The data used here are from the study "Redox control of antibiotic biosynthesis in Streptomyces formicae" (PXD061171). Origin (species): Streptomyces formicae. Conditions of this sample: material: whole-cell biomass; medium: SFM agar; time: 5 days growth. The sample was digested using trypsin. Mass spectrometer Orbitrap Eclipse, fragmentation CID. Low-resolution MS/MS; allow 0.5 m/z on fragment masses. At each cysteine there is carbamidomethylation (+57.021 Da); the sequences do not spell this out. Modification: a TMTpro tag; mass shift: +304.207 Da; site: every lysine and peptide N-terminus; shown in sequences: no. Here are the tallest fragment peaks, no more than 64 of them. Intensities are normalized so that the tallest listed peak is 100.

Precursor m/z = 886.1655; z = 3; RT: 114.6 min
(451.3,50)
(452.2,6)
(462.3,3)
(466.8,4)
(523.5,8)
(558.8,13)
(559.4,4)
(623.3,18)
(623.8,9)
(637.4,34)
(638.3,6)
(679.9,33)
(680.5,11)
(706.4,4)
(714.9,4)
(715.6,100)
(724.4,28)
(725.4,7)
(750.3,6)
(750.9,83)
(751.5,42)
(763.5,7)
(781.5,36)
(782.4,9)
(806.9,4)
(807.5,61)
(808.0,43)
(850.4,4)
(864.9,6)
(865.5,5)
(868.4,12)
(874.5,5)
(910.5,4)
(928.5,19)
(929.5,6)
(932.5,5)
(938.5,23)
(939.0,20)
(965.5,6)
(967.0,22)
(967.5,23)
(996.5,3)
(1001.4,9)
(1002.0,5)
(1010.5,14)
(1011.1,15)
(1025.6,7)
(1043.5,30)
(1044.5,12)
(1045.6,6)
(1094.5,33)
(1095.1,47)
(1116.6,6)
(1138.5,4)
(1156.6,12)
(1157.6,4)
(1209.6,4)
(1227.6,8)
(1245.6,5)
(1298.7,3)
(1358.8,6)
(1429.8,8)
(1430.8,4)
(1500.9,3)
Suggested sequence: GAVSALELAELAALDFGSWK - 0.99
Modifications: only the fixed ones | Molecular formula: C110[13C]14H196N24[15N]4O35 | Monoisotopic mass: 2655.4769 Da | Share of listed intensity explained: 72% | Backbone bonds with an ion: 13 of 19 | Protein's organism: Streptomyces formicae | Observed mass: 2655.475 Da
Fragment matches: 451.3 y1 | 637.4 y2 | 724.4 y3 | 781.5 y4 | 928.5 y5 | 1043.5 y6 | 1156.6 y7 | 1227.6 y8 | 1298.7 y9 | 932.5 b7 | 523.5 b8++ | 1116.6 b9 | 558.8 b9++ | 1245.6 b10 | 623.3 b10++ | 1358.8 b11 | 679.9 b11++ | 1429.8 b12 | 715.6 b12++ | 1500.9 b13 | 750.9 b13++ | 807.5 b14++ | 864.9 b15++ | 938.5 b16++ | 967.5 b17++ | 763.5 y4-H2O | 910.5 y5-H2O | 1025.6 y6-H2O | 1138.5 y7-H2O | 1209.6 y8-H2O | 1001.4 b18-H2O++ | 1094.5 b19-H2O++ | 1010.5 b18++ or y16-H2O++ | 452.2 y1 isotope | 638.3 y2 isotope | 725.4 y3 isotope | 782.4 y4 isotope | 1044.5 y6 isotope | 1157.6 y7 isotope | 1430.8 b12 isotope